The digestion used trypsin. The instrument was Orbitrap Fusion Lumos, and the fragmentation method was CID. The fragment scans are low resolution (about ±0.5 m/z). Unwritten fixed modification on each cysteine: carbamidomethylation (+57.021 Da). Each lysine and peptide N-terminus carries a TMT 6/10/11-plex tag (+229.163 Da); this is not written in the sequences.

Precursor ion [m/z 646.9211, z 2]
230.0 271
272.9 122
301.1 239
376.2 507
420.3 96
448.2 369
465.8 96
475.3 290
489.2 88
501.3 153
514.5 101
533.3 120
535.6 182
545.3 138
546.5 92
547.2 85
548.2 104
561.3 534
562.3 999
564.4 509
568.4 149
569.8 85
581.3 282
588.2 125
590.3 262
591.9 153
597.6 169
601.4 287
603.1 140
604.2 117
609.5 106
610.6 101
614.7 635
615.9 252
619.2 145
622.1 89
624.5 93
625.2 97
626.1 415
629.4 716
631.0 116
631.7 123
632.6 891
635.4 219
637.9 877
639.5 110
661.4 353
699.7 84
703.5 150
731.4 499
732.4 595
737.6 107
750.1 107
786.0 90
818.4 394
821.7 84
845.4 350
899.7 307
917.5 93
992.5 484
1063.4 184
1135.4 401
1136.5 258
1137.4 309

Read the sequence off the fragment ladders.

Neutral mass 1291.828 Da (precursor m/z 646.9211, 2+).

y ladder from the C-terminus, baseline water + proton = 19.018:
y1 376.2: +357.2 = K(+229.16)
y2 475.3: +99.1 = V
y3 562.3: +87.0 = S
y4 661.4: +99.1 = V
y5 732.4: +71.0 = A
y6 845.4: +113.0 = L/I
y7 992.5: +147.1 = F
The last y ion falls 300.3 short of MH+, which corresponds to A with the terminal +229.16

b ladder, starting at 1.007 for a proton, read from the N-terminus:
b1 301.1: +300.1 = A with the terminal +229.16
b2 448.2: +147.1 = F
b3 561.3: +113.1 = L/I
b5 731.4: +170.1 = possibly A + V, or G + L/I
b6 818.4: +87.0 = S
b7 917.5: +99.1 = V
Between the last b ion and the whole peptide (MH+ - H2O): 357.3 = K(+229.16)

The spectrum matches AFLAVSVK, whose calculated mass is 1291.827 Da. These steps cannot tell L from I.

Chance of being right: 0.99
Peak annotations:
b1 301.1
y1 376.2
a2 420.3
b2 448.2
y2 475.3
a3 533.3
b3 561.3
y3 562.3
prec-18^2 637.9
y4 661.4
b5 731.4
y5 732.4
b6 818.4
y6 845.4
b7 917.5
y7 992.5